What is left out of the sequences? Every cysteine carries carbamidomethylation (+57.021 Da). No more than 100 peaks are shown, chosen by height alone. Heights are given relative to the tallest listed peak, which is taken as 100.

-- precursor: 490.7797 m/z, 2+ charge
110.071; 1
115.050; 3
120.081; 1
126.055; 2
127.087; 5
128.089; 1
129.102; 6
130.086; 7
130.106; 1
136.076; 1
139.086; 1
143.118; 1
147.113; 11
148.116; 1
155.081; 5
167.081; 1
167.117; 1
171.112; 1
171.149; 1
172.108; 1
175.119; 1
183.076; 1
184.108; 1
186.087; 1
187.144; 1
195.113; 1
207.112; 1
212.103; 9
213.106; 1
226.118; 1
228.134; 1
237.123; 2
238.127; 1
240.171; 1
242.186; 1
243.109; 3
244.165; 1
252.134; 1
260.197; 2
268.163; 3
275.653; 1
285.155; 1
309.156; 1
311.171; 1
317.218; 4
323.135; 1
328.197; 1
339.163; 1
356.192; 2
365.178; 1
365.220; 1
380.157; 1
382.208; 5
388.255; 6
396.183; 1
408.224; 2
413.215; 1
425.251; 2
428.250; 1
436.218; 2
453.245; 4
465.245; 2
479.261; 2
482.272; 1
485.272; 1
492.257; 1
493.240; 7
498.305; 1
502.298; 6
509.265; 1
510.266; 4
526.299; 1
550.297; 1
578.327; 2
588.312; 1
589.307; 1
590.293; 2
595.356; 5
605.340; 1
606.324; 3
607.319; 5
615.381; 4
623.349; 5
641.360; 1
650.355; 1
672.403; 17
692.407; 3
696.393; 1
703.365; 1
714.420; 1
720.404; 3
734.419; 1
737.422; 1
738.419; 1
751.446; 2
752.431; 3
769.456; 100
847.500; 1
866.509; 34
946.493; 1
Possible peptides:
  GGPPGLNAGIK: uncertain
  GGPPGLNAGLK: uncertain
The sequence fits with Ile and with Leu.
Precursor neutral mass: 979.545 Da
What each peak is, assuming the first: {"115.05": "b(2)", "127.09": "internal GP-CO", "128.09": "internal GP-CO iso1", "129.10": "y(1)-H2O", "130.09": "y(1)-NH3", "130.11": "y(1)-H2O iso1", "143.12": "internal GL-CO", "147.11": "y(1)", "148.12": "y(1) iso1", "155.08": "internal GP", "167.12": "internal PP-CO", "171.11": "internal GL", "184.11": "a(3)", "186.09": "internal NA", "195.11": "internal PP", "212.10": "b(3)", "213.11": "b(3) iso1", "228.13": "internal LN", "242.19": "y(2)-H2O", "243.11": "internal NAG", "252.13": "internal GPP", "260.20": "y(2)", "268.16": "internal PGL", "285.16": "internal GLN", "309.16": "b(4)", "317.22": "y(3)", "356.19": "internal GLNA", "365.22": "internal PPGL", "382.21": "internal PGLN", "388.26": "y(4)", "453.25": "internal PGLNA", "479.26": "b(6)", "485.27": "y(5)-NH3", "502.30": "y(5)", "510.27": "internal PGLNAG", "550.30": "internal PPGLNA", "615.38": "y(6)", "672.40": "y(7)", "752.43": "y(8)-NH3", "769.46": "y(8)", "866.51": "y(9)"}

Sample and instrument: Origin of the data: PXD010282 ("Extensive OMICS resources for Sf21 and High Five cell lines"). Organisms in this study: Spodoptera frugiperda and Trichoplusia ni. The sample: strain: Sf21; material: cells; extract: tryptic peptides, high pH reversed-phase prefractionated; method: MaxQuant Andromeda peak list, HCD FTMS. Enzyme: trypsin. Fragment peaks have been charge-reduced to 1+ wherever their charge could be determined.